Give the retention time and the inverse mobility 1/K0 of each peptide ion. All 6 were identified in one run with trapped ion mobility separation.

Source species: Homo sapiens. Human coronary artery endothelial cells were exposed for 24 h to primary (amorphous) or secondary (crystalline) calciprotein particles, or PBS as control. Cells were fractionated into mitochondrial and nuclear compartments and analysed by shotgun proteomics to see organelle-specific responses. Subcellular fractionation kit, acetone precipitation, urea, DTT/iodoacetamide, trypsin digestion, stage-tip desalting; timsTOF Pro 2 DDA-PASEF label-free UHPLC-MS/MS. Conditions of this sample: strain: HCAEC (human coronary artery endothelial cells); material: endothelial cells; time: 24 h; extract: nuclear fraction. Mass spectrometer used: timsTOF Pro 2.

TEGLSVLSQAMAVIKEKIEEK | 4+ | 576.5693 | 49.3 min | 0.804
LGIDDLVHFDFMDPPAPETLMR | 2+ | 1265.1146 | 52.3 min | 1.316
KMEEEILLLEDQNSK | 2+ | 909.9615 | 29.3 min | 1.110
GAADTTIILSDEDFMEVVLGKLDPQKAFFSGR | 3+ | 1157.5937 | 53.1 min | 1.197
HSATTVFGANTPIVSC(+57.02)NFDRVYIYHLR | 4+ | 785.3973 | 38.9 min | 1.040
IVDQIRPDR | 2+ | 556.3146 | 10.4 min | 0.886